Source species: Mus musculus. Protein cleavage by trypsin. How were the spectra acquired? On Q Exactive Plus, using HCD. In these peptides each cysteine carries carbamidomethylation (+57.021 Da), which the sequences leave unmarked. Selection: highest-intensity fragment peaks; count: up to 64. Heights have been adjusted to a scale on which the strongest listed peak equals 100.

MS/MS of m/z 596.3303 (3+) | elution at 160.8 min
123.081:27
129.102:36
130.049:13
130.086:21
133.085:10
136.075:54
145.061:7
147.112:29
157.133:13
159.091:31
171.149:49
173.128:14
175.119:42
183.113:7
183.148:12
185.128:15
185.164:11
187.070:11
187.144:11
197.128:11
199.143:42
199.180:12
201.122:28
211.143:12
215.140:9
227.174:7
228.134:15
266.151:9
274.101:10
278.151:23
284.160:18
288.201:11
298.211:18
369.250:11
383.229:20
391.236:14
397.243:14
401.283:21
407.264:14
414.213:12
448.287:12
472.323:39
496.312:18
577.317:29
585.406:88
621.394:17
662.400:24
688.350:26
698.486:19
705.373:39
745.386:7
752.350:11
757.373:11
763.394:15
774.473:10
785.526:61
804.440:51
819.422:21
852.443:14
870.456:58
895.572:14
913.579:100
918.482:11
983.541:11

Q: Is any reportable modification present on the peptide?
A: No.

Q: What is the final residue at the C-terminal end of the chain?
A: Lysine, K.

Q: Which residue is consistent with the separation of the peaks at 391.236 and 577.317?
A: The residue matching the gap of 186.081 is tryptophan (W), residue mass 186.079.

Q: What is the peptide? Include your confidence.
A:
* IPSVVTGTDIVQWLMK - 99%

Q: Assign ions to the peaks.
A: 870.456 = b9 | 804.440 = y6 | 705.373 = y5 | 129.102 = y1-H2O | 159.091 = imm(W) | 147.112 = y1 | 577.317 = y4 | 688.350 = y5-NH3 | 278.151 = y2 | 130.086 = y1-NH3 | 383.229 = internal PSVV | 496.312 = b5 | 284.160 = internal PSV | 391.236 = y3 | 397.243 = b4 | 852.443 = b9-H2O | 414.213 = internal VQW | 211.143 = b2 | 183.148 = a2 | 369.250 = a4 | 983.541 = b10 | 274.101 = internal GTD | 266.151 = internal PSV-H2O
Likely co-fragmented peptide: VVVYSNTIQSIIAIIR (3+), giving 175.119 = y1 | 199.143 = b2 | 288.201 = y2 | 298.211 = b3 | 401.283 = y3 | 472.323 = y4 | 585.406 = y5 | 698.486 = y6 | 763.394 = b7 | 785.526 = y7 | 913.579 = y8